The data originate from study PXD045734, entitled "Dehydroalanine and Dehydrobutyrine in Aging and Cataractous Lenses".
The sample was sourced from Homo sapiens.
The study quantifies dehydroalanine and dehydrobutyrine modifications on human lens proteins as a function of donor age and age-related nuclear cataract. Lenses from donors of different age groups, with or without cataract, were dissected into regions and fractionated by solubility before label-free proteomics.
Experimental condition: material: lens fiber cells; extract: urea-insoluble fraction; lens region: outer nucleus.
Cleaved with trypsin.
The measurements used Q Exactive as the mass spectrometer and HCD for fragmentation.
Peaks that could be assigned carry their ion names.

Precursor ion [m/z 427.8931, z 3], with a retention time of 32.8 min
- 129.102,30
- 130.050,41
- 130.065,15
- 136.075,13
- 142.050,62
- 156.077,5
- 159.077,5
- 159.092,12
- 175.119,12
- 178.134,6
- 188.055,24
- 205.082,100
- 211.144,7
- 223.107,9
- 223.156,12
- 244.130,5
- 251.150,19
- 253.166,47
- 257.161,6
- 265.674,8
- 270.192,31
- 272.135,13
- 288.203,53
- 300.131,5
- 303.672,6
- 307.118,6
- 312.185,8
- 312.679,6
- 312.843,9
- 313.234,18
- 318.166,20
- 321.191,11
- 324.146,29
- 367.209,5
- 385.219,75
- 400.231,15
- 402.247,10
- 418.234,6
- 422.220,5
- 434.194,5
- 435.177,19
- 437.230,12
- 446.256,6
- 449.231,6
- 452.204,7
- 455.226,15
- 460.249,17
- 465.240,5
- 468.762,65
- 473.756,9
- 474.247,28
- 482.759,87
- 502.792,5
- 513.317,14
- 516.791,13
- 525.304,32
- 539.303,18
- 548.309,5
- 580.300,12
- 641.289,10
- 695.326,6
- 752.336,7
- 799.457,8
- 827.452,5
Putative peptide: unassigned
Neutral mass: 1280.657 Da